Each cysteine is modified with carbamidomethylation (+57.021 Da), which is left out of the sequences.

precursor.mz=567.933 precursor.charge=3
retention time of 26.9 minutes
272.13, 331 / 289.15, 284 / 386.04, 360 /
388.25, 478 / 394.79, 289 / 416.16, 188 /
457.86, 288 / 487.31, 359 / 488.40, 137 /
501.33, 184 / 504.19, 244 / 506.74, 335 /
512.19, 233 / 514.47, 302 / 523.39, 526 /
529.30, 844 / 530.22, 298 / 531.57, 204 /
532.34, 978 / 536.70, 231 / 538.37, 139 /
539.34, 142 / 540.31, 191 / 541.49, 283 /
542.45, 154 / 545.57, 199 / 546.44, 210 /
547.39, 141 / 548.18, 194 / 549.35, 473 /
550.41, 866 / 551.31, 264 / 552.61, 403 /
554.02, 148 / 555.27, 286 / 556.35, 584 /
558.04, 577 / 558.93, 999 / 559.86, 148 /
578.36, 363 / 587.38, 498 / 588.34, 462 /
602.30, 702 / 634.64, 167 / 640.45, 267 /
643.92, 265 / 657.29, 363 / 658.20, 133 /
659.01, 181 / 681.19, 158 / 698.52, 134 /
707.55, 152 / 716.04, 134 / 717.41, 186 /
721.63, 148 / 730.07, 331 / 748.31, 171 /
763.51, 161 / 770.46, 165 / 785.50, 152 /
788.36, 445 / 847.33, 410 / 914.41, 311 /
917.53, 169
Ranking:
#1 SAEQIQQEWDTNPR, almost certain
Calculated monoisotopic mass: 1700.7754 Da; Bonds covered: 9 of 13; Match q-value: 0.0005; From protein: Isocitrate lyase (icl, P9WKK7); Position in protein: 9-22; Protein's organism: Mycobacterium tuberculosis; Measured neutral mass: 1700.777 Da
Ions assigned: 272.13 = y(2), 487.31 = y(4), 602.30 = y(5), 788.36 = y(6), 394.79 = y(6)(2+), 917.53 = y(7), 523.39 = y(8)(2+), 587.38 = y(9)(2+), 643.92 = y(10)(2+), 416.16 = b(4), 529.30 = b(5), 657.29 = b(6), 914.41 = b(8), 457.86 = b(8)(2+), 659.01 = b(11)(2+), 716.04 = b(12)(2+), 512.19 = b(5)-NH3, 488.40 = y(4) M+1, 530.22 = b(5) M+1, 658.20 = b(6) M+1

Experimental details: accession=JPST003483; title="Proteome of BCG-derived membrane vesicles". Origin (species): Mycobacterium tuberculosis variant bovis BCG. The proteomes of membrane vesicles (extracellular vesicles) from Mycobacterium bovis BCG were compared between two culture conditions: static culture in Sauton's medium, used for vaccine production, and planktonic culture in Mueller-Hinton II broth. Two samples came from each condition. Recorded for this sample: strain: BCG; material: membrane vesicles; extract: SDS-PAGE in-gel tryptic digest. Digestion of the proteins employed trypsin. Acquired on LTQ Orbitrap Velos Pro. Fragment tolerance: 0.5 m/z.